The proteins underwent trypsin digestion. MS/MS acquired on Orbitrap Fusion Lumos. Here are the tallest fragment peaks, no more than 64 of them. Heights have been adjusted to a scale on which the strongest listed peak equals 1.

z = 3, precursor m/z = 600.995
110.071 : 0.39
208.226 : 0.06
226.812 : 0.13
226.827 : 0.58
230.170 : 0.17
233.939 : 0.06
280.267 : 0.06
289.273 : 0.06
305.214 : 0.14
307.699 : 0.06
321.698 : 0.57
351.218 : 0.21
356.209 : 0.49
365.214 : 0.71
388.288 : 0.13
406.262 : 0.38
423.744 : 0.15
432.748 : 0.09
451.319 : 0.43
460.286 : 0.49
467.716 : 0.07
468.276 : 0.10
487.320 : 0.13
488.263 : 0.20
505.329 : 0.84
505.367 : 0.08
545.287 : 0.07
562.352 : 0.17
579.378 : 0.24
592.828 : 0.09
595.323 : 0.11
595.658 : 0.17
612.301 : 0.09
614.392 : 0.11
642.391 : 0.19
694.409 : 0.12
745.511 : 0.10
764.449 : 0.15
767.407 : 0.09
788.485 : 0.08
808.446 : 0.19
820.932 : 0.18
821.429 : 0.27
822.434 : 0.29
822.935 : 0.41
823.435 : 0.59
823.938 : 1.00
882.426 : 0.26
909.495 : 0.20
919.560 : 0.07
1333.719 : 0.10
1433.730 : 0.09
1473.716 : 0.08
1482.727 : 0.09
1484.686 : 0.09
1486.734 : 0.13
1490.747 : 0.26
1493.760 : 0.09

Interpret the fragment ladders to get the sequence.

The precursor at m/z 600.995, charge 3+, has a neutral mass of 1799.963 Da.

y series (read from the C-terminus; start 19.018, water plus a proton):
y1 451.319: +432.301 = K(+304.21)
y2 579.378: +128.059 = Q
y3 694.409: +115.031 = D
y4 808.446: +114.037 = N
y5 909.495: +101.049 = T
Remainder from the last y ion to MH+: 891.48 = a gap, left open

With a proton (1.007) as the starting point, the b ladder from the N-terminus reads:
b1 406.262: +405.255 = T with the terminal +304.21
b2 505.329: +99.067 = V
b3 642.391: +137.062 = H

From b 642.391, y 909.495 and the neutral mass: 250.09 = possibly C + F, or S + Y

So far the sequence reads [+304.2071]-TVH<250.09>TNDQK[+304.2071], with masses in place of the unread parts.

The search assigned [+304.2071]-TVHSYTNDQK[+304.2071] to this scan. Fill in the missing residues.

250.09 Da is SY, whose residues add up to 250.095.
Its calculated mass is 1799.966 Da, and the precursor gives 1799.963.

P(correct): 0.99
Peak labels: Imm-H = 110.071; cleaved tag = 305.214; b3^2 = 321.698; b4-H2O^2 = 356.209; b4^2 = 365.214; b1 = 406.262; y1 = 451.319; b2-H2O = 487.320; b6-H2O^2 = 488.263; b2 = 505.329; b7-H2O^2 = 545.287; y2-NH3 = 562.352; y2 = 579.378; prec-NH3^3 = 595.323; prec-NH3^3 M+1 = 595.658; a3 = 614.392; b3 = 642.391; y3 = 694.409; y4 = 808.446; y5 = 909.495